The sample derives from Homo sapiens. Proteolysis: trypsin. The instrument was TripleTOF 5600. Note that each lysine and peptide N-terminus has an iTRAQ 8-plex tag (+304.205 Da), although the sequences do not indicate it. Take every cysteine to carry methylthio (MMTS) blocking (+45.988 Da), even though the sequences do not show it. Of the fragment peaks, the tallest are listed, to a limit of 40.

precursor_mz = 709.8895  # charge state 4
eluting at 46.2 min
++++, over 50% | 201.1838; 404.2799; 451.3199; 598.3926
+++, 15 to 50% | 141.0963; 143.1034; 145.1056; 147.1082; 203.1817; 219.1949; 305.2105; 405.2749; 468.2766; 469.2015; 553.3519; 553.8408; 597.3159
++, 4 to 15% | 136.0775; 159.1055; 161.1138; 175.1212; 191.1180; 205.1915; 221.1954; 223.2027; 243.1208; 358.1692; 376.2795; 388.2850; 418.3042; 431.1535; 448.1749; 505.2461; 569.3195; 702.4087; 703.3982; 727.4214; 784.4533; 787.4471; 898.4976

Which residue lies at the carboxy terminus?
Lysine [K].

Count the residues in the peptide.
Its length is 17 residues.

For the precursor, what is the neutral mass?
2835.529 Da, the result of (m/z minus 1.00728) times 4.

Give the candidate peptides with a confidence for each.
VPDGKPENQFAFNGEFK
Chance of being right: 99%
Lower-ranked matches: none close

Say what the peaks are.
* 376.28 = a1
* 404.28 = b1
* 451.32 = y1
* 553.35 = b5^2
* 598.39 = y2
* 702.41 = PDGK internal
* 727.42 = y3
* 784.45 = y4
* 787.45 = b9^2
* 898.50 = y5

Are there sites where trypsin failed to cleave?
No.

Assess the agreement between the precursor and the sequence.
-1.2 ppm, based on a calculated m/z of 709.8904.